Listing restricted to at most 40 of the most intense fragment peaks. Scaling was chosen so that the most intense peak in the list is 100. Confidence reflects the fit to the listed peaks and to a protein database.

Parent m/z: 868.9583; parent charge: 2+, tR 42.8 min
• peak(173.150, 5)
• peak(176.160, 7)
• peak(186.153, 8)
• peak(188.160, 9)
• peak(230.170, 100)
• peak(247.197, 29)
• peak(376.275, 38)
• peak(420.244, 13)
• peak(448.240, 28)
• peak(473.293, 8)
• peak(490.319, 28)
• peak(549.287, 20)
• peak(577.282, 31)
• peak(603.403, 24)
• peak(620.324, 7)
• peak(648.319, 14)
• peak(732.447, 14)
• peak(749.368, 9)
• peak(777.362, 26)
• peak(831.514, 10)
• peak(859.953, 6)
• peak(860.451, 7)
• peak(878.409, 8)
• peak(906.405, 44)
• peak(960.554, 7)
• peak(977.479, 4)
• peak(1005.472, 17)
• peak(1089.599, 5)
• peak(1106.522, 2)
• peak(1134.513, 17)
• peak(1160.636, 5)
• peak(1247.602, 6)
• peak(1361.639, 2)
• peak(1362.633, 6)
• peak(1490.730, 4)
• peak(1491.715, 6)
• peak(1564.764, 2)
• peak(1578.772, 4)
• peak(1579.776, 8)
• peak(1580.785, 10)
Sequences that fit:
1. [TMT6plex]-W[Dioxidation]EAEEVELNK[TMT6plex] (90%)
Elemental formula: C71[13C]8H123N15[15N]2O26; Mass error: -0.8 ppm; Cleavages seen: 9 of 9; From protein: Cysteine--tRNA ligase, cytoplasmic (Cars1, Q9ER72); Residues: 566-575; Measured neutral mass: 1735.902 Da
Fragment ions:
ion	m/z
tag ion	230.170
y1	376.275
a1	420.244
b1	448.240
y2-NH3	473.293
y2	490.319
a2	549.287
b2	577.282
y3	603.403
a3	620.324
b3	648.319
y4	732.447
a4	749.368
b4	777.362
y5	831.514
precursor-H2O++	859.953
precursor-NH3++	860.451
a5	878.409
b5	906.405
y6	960.554
a6	977.479
b6	1005.472
y7	1089.599
a7	1106.522
b7	1134.513
y8	1160.636
b8	1247.602
b9	1361.639

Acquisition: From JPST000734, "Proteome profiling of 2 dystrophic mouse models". The sample originates from Mus musculus. Conditions of this sample: strain: C57BL/6 background; material: tibialis anterior muscle; health: mixed: healthy and Duchenne muscular dystrophy models; time: 80 weeks of age; multiplexed genotypes: wild type, mdx, mdx52 (3 mice each); fraction: IEF fraction 26. The protease used was trypsin. Measured on Q Exactive (HCD).